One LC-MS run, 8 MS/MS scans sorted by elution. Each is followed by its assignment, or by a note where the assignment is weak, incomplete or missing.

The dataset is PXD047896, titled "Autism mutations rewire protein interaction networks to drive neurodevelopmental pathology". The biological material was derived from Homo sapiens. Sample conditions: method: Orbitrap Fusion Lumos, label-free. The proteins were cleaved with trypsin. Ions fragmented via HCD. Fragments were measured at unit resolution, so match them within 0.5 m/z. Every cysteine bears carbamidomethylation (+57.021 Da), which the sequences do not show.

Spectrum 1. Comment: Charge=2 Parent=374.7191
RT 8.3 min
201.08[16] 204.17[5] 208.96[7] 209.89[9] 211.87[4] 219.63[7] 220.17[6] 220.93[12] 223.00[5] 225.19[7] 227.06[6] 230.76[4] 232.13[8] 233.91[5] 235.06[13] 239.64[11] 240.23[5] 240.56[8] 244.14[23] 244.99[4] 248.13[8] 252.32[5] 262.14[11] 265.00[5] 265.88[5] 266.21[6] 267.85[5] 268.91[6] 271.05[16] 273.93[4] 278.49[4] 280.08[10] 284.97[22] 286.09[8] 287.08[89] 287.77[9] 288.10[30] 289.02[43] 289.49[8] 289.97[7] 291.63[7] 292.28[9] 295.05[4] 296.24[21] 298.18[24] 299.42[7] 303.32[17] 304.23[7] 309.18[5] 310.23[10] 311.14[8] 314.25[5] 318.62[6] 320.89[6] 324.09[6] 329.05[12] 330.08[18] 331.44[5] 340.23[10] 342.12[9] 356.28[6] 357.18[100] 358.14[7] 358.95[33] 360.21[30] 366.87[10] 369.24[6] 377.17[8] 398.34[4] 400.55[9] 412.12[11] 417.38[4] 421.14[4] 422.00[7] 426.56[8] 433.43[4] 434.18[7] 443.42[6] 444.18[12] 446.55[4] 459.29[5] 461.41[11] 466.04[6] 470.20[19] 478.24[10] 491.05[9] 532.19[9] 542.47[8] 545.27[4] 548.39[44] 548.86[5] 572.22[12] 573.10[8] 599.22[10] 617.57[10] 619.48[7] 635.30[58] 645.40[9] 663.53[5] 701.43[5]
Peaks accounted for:
- 303.32: y2 +KR
- 360.21: y3 +G
- 548.39: y5 +ST
- 635.30: y6 +S
- 201.08: b2 +LS
Proposed peptide: LSSTGKR (0.70) or other (0.30)

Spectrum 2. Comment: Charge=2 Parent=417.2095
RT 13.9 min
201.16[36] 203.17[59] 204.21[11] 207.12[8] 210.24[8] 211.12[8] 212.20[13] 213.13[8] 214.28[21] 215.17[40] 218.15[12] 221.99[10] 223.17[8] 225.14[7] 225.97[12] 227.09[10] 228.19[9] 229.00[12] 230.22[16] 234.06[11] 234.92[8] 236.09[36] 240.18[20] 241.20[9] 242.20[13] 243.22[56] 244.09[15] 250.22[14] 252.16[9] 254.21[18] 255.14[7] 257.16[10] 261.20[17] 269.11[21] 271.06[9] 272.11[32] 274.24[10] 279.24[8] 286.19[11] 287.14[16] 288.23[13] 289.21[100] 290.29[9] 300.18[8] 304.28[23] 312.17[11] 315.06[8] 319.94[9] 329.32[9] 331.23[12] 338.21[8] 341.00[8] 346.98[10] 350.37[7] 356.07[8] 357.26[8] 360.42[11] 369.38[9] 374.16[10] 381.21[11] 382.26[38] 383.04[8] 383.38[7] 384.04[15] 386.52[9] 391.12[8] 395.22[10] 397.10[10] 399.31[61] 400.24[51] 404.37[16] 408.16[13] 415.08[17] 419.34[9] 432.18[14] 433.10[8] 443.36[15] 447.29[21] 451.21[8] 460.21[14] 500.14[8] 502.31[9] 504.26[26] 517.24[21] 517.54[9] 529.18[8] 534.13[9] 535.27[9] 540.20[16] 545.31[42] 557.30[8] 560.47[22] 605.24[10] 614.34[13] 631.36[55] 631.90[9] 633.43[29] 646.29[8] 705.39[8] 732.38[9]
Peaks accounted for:
- 517.24: y4
- 631.36: y5 +N
- 732.38: y6 +T
- 203.17: b2 +TT
- 545.31: b5 +NLD
- 300.18: b3-NH3
- 289.21: y2 or a3
Proposed peptide: TTNLDNR (0.80) or other (0.20)

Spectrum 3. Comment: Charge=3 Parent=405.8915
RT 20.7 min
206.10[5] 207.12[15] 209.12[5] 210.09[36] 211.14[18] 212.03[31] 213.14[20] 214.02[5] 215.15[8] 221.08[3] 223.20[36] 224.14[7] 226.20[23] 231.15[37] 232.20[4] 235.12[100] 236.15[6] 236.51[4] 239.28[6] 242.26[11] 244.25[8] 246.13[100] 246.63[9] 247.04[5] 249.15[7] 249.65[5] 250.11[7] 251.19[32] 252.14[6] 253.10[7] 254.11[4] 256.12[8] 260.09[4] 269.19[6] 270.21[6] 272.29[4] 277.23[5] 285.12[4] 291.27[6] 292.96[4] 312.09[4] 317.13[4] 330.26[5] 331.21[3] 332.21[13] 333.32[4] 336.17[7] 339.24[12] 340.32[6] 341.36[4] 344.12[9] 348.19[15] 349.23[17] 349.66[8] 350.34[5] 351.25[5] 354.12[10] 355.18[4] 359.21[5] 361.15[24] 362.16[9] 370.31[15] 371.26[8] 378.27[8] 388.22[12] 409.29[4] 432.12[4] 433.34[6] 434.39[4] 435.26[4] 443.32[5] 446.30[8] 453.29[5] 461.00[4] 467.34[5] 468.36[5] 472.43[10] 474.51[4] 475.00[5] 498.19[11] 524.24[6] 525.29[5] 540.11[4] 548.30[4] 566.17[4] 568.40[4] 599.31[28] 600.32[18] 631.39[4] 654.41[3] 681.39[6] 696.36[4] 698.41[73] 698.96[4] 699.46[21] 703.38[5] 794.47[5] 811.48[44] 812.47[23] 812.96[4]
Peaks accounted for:
- 246.13: y2 +AR
- 361.15: y3 +D
- 498.19: y4 +H
- 599.31: y5 +T
- 698.41: y6 +V
- 811.48: y7 +L
- 348.19: b10+++
- 812.47: y7 13C
Proposed peptide: GIPHLVTHDAR (0.80) or other (0.20)

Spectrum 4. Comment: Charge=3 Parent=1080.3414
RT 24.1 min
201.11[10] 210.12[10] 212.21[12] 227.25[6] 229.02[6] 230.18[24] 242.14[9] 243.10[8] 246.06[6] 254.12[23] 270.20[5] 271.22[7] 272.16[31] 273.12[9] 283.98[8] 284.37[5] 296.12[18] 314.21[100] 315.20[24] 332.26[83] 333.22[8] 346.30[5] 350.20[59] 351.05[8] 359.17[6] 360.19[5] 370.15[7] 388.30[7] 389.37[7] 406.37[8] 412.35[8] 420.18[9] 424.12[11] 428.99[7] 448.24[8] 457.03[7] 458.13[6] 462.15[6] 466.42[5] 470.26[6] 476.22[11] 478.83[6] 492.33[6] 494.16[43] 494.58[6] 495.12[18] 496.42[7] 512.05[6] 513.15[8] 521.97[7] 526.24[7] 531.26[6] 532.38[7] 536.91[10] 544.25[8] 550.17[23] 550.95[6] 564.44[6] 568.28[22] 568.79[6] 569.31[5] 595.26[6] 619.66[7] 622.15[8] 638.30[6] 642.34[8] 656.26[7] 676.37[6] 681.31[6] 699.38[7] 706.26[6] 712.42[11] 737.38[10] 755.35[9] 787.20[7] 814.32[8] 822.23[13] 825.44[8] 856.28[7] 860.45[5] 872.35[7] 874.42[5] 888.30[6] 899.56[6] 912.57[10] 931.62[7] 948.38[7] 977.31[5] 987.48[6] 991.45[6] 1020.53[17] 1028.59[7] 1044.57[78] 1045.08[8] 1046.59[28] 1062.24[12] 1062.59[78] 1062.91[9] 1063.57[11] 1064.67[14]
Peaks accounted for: no assignments
Proposed peptide: not identified

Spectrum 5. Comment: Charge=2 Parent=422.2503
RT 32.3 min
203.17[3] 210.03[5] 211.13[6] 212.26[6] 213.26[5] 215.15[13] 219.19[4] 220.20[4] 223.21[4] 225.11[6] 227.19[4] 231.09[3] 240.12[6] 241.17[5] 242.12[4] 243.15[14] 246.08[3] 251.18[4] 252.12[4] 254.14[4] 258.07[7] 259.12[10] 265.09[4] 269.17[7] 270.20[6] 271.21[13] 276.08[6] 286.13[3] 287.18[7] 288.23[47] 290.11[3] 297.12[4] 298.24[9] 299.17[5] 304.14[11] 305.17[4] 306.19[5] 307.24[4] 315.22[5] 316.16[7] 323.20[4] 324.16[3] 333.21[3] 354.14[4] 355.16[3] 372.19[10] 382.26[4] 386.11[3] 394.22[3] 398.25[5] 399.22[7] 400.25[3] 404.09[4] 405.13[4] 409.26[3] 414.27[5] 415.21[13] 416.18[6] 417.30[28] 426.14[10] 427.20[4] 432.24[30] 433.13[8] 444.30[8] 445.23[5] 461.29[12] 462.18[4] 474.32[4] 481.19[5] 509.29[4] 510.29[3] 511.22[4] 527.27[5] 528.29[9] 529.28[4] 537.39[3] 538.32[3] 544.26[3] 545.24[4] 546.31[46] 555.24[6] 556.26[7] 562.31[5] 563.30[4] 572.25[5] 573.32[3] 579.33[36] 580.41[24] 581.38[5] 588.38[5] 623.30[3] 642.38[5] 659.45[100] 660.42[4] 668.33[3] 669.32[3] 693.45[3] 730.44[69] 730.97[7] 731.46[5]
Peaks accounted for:
- 288.23: y2 +LR
- 417.30: y3 +E
- 546.31: y4 +E
- 659.45: y5 +L
- 730.44: y6 +A
- 298.24: b3 +LAL
- 556.26: b5 +EE
- 669.32: b6 +L
- 271.21: y2-NH3
- 409.26: b4-H2O
- 538.32: b5-H2O
- 528.29: y4-H2O or a5
- 660.42: y5 13C
Proposed peptide: LALEELR (0.95)
Modified residues: none; Elemental formula: C37H66N10O12; Explained intensity: 39%; Cleavages seen: 6 of 6

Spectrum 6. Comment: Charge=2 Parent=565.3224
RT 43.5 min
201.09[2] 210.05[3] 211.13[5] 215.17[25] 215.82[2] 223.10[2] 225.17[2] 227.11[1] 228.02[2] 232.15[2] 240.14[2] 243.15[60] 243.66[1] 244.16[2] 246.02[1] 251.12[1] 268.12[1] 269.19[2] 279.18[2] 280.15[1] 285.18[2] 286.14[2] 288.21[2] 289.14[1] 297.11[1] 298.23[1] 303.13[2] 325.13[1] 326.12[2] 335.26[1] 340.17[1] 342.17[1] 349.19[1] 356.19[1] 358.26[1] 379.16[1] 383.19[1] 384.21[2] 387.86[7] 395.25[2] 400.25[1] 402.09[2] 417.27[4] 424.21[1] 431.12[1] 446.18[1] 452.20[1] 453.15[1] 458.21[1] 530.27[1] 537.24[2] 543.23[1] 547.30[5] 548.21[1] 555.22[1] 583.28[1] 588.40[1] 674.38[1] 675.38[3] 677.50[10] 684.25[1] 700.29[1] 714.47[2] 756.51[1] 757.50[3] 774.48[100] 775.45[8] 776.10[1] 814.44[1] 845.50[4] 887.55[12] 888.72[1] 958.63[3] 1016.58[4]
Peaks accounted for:
- 417.27: y3 +NKR
- 774.48: y6 +DEL
- 387.86: y6++
- 887.55: y7 +L
- 243.15: b2 +NK
- 285.18: y2-H2O
- 757.50: y6-NH3
- 215.17: a2
- 775.45: y6 13C
- 888.72: y7 13C
Proposed peptide: NKLDELNKR (0.30) or other (0.70)

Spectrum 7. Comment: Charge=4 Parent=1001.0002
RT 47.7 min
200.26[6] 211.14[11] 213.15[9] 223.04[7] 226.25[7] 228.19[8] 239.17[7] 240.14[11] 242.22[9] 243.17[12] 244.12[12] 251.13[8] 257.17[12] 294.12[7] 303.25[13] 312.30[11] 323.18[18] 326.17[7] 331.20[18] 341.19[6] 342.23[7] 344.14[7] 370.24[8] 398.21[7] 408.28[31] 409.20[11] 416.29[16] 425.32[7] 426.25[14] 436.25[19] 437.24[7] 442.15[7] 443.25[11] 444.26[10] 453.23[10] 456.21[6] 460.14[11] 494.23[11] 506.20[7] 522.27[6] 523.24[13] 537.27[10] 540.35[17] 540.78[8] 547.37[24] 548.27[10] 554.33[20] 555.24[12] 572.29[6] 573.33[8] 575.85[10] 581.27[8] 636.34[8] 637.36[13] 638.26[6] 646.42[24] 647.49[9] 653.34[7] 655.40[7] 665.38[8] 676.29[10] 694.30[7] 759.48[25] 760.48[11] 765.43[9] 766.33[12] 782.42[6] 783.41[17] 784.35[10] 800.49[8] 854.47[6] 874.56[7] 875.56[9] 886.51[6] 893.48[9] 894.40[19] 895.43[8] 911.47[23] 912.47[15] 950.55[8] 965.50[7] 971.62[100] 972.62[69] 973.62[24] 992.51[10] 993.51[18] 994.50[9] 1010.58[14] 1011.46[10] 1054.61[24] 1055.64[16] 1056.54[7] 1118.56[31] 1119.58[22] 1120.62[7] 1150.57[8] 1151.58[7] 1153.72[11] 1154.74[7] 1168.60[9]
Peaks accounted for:
- 303.25: y2 +QR
- 416.29: y3 +L
- 547.37: y4 +M
- 646.42: y5 +V
- 759.48: y6 +I
- 874.56: y7 +D
- 971.62: y8 +P
- 1118.56: y9 +M[Oxidation]
- 226.25: b2 +QP
- 453.23: b4 +NI
- 540.35: b5 +S
- 655.40: b6 +D
- 783.41: b7 +Q
- 911.47: b8 +Q
- 1010.58: b9 +V
- 1168.60: b11 +SA
- 323.18: b3-NH3
- 436.25: b4-NH3
- 522.27: b5-H2O
- 637.36: b6-H2O
- 765.43: b7-H2O
- 766.33: b7-NH3
- 893.48: b8-H2O
- 894.40: b8-NH3
- 992.51: b9-H2O
- 993.51: b9-NH3
- 1150.57: b11-H2O
- 312.30: a3
- 425.32: a4
- 437.24: b4-NH3 13C
- 548.27: y4 13C
- 647.49: y5 13C
- 760.48: y6 13C
- 784.35: b7 13C
- 895.43: b8-NH3 13C
- 912.47: b8 13C
- 972.62: y8 13C
- 994.50: b9-NH3 13C
- 1011.46: b9 13C
- 1119.58: y9 13C
Proposed peptide: QPNISDQQVSALSYSDQIQQPLTNQVM[Oxidation]PDIVMLQR (0.90)
Modified residues: oxidation on M27; Elemental formula: C170H278N48O59S2; Explained intensity: 53%; Cleavages seen: 16 of 34

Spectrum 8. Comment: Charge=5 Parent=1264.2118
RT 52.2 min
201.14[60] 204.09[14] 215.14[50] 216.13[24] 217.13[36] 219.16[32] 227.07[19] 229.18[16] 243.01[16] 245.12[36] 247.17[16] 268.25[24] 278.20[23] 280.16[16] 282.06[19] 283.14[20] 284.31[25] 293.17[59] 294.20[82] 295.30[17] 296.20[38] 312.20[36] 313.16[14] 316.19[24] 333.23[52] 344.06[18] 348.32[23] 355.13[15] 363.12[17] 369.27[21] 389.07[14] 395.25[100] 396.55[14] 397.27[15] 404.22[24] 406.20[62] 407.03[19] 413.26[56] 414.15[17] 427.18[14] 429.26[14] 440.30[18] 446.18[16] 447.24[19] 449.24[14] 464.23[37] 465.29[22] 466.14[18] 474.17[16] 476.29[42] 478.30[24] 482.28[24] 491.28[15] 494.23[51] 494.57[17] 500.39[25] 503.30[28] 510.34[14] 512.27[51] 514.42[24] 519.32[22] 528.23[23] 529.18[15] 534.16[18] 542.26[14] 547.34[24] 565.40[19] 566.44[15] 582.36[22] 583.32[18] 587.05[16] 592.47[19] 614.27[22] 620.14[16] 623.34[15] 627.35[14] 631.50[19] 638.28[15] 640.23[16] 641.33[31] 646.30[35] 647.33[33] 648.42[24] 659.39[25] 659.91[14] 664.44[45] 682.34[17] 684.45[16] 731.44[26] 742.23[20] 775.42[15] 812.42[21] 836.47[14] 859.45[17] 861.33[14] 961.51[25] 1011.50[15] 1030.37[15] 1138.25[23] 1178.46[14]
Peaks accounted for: no assignments
Proposed peptide: no confident match